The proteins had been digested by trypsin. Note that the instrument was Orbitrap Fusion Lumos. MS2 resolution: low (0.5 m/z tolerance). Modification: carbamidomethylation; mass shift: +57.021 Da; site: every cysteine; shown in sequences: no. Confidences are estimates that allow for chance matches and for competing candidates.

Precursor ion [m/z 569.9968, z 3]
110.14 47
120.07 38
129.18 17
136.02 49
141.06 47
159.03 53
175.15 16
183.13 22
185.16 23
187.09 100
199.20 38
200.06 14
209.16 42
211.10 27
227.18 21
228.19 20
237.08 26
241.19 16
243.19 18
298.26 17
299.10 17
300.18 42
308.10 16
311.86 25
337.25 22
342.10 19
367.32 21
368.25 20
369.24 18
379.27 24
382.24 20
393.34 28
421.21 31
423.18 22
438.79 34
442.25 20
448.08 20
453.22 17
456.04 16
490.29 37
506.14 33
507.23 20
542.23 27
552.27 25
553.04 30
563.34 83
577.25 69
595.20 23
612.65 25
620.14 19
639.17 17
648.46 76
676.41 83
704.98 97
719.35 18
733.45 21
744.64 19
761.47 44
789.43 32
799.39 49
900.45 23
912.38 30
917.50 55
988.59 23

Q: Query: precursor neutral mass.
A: By the relation M = (m/z − 1.00728) × 3, M is 1706.969 Da.

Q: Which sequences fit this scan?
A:
* GELLAVHAQIVSTLTR, probability 99%

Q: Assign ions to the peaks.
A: 110.14 Imm-H, 159.03 a2, 175.15 y1, 187.09 b2, 300.18 b3, 490.29 y4, 563.34 y10++, 577.25 y5, 648.46 y12++, 676.41 y6, 704.98 y13++, 761.47 y14++, 789.43 y7, 917.50 y8, 988.59 y9

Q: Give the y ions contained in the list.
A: y1, y4, y5, y6, y7, y8, y9, y10, y12, y13 and y14.